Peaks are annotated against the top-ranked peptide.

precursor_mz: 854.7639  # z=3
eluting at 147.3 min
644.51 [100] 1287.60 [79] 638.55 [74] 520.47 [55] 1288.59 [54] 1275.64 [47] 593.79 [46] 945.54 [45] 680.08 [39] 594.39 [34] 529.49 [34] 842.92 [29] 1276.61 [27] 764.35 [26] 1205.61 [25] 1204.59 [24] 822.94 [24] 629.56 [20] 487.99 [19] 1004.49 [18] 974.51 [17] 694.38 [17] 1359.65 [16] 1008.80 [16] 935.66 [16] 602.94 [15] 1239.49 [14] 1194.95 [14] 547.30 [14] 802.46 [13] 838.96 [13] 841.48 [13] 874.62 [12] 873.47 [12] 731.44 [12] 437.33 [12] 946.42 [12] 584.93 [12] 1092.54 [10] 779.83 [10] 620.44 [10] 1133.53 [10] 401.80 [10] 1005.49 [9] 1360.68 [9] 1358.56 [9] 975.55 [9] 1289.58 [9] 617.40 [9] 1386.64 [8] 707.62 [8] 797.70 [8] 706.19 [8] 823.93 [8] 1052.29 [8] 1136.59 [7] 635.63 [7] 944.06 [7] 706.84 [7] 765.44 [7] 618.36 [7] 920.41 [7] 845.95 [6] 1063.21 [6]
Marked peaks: 644.51 = y(11)++, 1287.60 = y(11)+, 638.55 = b(11)++, 1288.59 = y(11)+ M+1, 1275.64 = b(11)+, 680.08 = y(12)++, 1276.61 = b(11)+ M+1, 1204.59 = b(10)+, 629.56 = b(11)-H2O++, 1004.49 = y(8)+, 974.51 = b(8)+, 694.38 = y(6)+, 1008.80 = b(17)++, 547.30 = y(5)+, 802.46 = b(6)+, 841.48 = y(7)+, 873.47 = b(7)+, 731.44 = b(5)+, 1092.54 = y(21)-H2O++, 779.83 = b(14)++, 1133.53 = y(9)+, 1005.49 = y(8)+ M+1, 1358.56 = y(12)+, 975.55 = b(8)+ M+1, 1052.29 = b(18)++, 618.36 = b(4)+
Putative IDs: {"(tmt)-MGSLLAATTEAPGEYFFSDGIR": "confident, 99%"}
Chemical formula: C112[13C]4H177N26[15N]O36S; Calculated monoisotopic mass: 2561.2675 Da; Precursor error: +0.9 ppm; Bonds covered: 13 of 21; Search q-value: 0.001; Protein match: Inosine-5'-monophosphate dehydrogenase 2 (IMPDH2, P12268); Protein positions: 386-407; Taxon: Homo sapiens; Termini: one end was not made by the enzyme; Stretches of unproven order: M1-L4, T9-E10, P12-G13, D19-R22

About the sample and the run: The sample was sourced from Homo sapiens. Recorded for this sample: fraction: 18. Digested with trypsin. Fragmentation by CID; spectra measured on Orbitrap Fusion Lumos. Fragment m/z values are accurate only to about 0.5.